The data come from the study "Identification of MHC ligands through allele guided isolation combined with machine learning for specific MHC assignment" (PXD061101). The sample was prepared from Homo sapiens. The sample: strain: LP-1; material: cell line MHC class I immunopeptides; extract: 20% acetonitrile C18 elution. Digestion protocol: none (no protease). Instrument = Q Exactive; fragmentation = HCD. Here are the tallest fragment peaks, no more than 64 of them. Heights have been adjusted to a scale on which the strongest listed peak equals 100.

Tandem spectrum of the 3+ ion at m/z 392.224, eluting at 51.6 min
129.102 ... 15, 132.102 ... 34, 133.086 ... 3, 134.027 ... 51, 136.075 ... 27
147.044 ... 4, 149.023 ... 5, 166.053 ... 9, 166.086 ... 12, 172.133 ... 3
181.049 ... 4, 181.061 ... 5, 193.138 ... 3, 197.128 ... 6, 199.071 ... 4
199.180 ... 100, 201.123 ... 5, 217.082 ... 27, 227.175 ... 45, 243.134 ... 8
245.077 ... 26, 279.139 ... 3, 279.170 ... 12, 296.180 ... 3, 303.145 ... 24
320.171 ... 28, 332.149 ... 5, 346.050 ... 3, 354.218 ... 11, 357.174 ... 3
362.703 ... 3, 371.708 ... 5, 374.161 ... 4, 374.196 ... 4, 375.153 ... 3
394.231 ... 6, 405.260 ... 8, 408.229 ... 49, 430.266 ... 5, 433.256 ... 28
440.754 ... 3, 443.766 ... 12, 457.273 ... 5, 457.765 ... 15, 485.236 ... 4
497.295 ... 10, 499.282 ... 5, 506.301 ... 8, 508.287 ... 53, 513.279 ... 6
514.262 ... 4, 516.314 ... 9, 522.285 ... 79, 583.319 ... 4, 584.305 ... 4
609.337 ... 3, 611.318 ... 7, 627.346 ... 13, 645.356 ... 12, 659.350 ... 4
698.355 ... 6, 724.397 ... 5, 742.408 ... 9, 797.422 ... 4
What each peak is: 132.102 y1 +L; 516.314 y4 +RVE; 645.356 y5 +E; 742.408 y6 +P; 371.708 y6^2; 506.301 y8^2 +RL; 320.171 b2 +YR; 433.256 b3 +L; 659.350 b5 +PE; 408.229 b6^2 +R; 457.765 b7^2 +V; 522.285 b8^2 +E; 243.134 y2-H2O; 499.282 y4-NH3; 627.346 y5-H2O; 724.397 y6-H2O; 362.703 y6-H2O^2; 497.295 y8-H2O^2; 303.145 b2-NH3; 513.279 b4-NH3; 405.260 a3; 514.262 int. ERVE; 611.318 int. PERVE; 136.075 imm. Y
Shortlist:
#1 YRLPERVEL | 99%
Molecular formula: C53H87N15O15
Bond coverage: 8 of 8
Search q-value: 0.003
From protein: Intercellular adhesion molecule 3 (ICAM3, P32942)
Taxon: Homo sapiens